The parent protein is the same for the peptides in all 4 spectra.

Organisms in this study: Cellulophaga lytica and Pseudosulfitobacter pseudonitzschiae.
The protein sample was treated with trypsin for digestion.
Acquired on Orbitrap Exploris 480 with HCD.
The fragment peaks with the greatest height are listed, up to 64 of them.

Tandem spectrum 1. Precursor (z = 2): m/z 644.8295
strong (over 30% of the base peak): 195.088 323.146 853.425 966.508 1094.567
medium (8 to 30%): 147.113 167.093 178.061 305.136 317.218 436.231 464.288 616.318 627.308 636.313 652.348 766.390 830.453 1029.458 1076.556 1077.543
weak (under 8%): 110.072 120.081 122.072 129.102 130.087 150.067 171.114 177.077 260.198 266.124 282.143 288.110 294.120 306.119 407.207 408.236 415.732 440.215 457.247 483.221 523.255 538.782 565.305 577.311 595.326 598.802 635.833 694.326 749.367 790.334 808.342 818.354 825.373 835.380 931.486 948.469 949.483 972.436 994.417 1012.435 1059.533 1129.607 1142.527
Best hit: GHQLSNGMFGIK [near certain, 99%]
What each peak is: y1 (147.113), y2 (260.198), y3 (317.218), y4 (464.288), y5 (595.326), y6 (652.348), y7 (766.390), y8 (853.425), y9 (966.508), y10 (1094.567), y11^2 (616.318), b2 (195.088), b3 (323.146), b4 (436.231), b7 (694.326), b8 (825.373), b9 (972.436), b10 (1029.458), y1-18 (129.102), y1-17 (130.087), y7-17 (749.367), y9-17 (949.483), y10-18 (1076.556), y10-17 (1077.543), y10-18^2 (538.782), b2-18 (177.077), b3-18 (305.136), b3-17 (306.119), b8-17 (808.342), b10-17 (1012.435), a2 (167.093), a4 (408.236), prec-17^2 (636.313), int. GI (171.114), int. HQ (266.124), H immonium (110.072), F immonium (120.081)

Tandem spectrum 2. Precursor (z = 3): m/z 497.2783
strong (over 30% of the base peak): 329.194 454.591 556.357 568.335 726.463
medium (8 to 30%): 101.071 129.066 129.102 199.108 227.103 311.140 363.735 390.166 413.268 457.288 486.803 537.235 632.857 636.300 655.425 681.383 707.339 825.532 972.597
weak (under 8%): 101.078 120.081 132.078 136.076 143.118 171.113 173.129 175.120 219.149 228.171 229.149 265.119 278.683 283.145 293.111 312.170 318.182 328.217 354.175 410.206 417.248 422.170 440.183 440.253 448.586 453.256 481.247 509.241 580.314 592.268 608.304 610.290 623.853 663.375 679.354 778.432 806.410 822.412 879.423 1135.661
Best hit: GAPEYFVAVVKPGR [near certain, 99%]
What each peak is: y1 (175.120), y3 (329.194), y4 (457.288), y4^2 (229.149), y5 (556.357), y5^2 (278.683), y6 (655.425), y6^2 (328.217), y7 (726.463), y7^2 (363.735), y8 (825.532), y8^2 (413.268), y9 (972.597), y9^2 (486.803), y10 (1135.661), y10^2 (568.335), y11^2 (632.857), y12^2 (681.383), y12^3 (454.591), b2 (129.066), y3-17 (312.170), y11-18^2 (623.853), a2 (101.071), int. VA-28 (143.118), int. VA (171.113), int. PE-28 (199.108), int. PE (227.103), int. VK (228.171), int. EY-28 (265.119), int. YF-28 (283.145), int. EY (293.111), int. YF (311.140), int. FVA (318.182), int. PEY (390.166), int. YFV (410.206), int. FVAV (417.248), int. EYF-18 (422.170), int. EYF (440.183), int. YFVA (481.247), int. PEYF (537.235), int. PEYFV (636.300), int. PEYFVA (707.339), F immonium (120.081), Y immonium (136.076)

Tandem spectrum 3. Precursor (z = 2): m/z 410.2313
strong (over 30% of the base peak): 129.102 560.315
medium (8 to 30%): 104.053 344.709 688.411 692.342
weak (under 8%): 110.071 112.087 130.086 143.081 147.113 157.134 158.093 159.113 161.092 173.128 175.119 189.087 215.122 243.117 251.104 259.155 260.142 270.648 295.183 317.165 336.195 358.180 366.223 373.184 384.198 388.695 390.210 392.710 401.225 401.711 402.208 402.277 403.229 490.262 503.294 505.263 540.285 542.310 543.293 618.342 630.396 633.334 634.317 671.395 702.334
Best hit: MKGLSQR [near certain, 99%]
What each peak is: y1 (175.119), y3 (390.210), y4 (503.294), y5 (560.315), y6 (688.411), y6^2 (344.709), b2 (260.142), b3 (317.165), y1-17 (158.093), y3-17 (373.184), y5-18 (542.310), y5-17 (543.293), y6-17^2 (336.195), b2-17 (243.117), prec-18^2 (401.225), prec-17^2 (401.711), M immonium (104.053), R-17 immonium (112.087)

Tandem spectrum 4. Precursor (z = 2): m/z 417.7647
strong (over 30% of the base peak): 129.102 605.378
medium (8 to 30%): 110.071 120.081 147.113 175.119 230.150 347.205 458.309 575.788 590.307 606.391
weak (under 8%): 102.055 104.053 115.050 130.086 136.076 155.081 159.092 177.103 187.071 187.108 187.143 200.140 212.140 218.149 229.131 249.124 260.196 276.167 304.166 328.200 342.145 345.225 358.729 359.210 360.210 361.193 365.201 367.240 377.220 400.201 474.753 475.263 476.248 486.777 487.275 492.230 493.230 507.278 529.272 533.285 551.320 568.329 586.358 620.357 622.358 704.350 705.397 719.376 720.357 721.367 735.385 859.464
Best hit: TKFIVAR [near certain, 99%]
What each peak is: y1 (175.119), y3 (345.225), y4 (458.309), y5 (605.378), y6^2 (367.240), b2 (230.150), b3 (377.220), y2-17 (229.131), y3-17 (328.200), y6-17^2 (358.729), b2-18 (212.140), b3-18 (359.210), F immonium (120.081)

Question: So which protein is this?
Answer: Large ribosomal subunit protein uL16 (rplP, F0REZ9, Cellulophaga lytica).

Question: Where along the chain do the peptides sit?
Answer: MKGLSQR (17-23), GHQLSNGMFGIK (24-35), GAPEYFVAVVKPGR (88-101), TKFIVAR (129-135).

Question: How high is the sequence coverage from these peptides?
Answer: Covered residues: 40/139 (29%).